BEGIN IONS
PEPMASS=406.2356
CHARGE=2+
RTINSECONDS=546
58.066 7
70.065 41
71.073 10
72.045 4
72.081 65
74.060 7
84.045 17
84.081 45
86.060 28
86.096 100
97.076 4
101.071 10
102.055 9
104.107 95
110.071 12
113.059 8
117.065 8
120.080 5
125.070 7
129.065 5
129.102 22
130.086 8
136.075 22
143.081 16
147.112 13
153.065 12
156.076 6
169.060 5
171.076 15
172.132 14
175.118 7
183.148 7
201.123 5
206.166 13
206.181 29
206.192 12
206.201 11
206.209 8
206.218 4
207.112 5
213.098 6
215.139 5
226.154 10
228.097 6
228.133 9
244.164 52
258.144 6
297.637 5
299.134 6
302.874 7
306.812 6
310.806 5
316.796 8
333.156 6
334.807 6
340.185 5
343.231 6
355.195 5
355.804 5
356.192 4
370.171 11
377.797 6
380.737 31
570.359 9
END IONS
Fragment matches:
* 72.081 = V immonium
* 244.164 = y(2)
* 84.081 = K-NH3 immonium
* 70.065 = P immonium
* 86.060 = a(1)
* 129.102 = y(1)-H2O
* 143.081 = a(2)
* 171.076 = b(2)
* 147.112 = y(1)
* 153.065 = b(2)-H2O
* 370.171 = b(5)
* 226.154 = y(2)-H2O
* 570.359 = y(6)
* 228.133 = int. GAV
* 130.086 = y(1)-NH3
* 299.134 = b(4)
* 343.231 = y(3)
Ranking:
- [+42.0106]-AGAGAVVPK | very likely, 85%
- something else | long shot, 15%
Modified residues: acetylation on the N-terminus
Monoisotopic mass: 810.4600 Da
Mass error: -4.1 ppm
Bonds covered: 7 of 8
Source protein: NADH dehydrogenase [ubiquinone] iron-sulfur protein 7, mitochondrial (Ndufs7, Q9DC70)
Position in protein: 54-62
Precursor neutral mass: 810.457 Da
Residues the ladder does not order: A1-G2

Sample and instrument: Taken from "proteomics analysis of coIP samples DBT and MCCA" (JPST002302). The biological source of the sample is Mus musculus. Sample conditions: treatment: anti-DBT antibody pull-down. Protein digestion was performed with trypsin. The peptide ions were fragmented by HCD; the mass spectrometer was Q Exactive.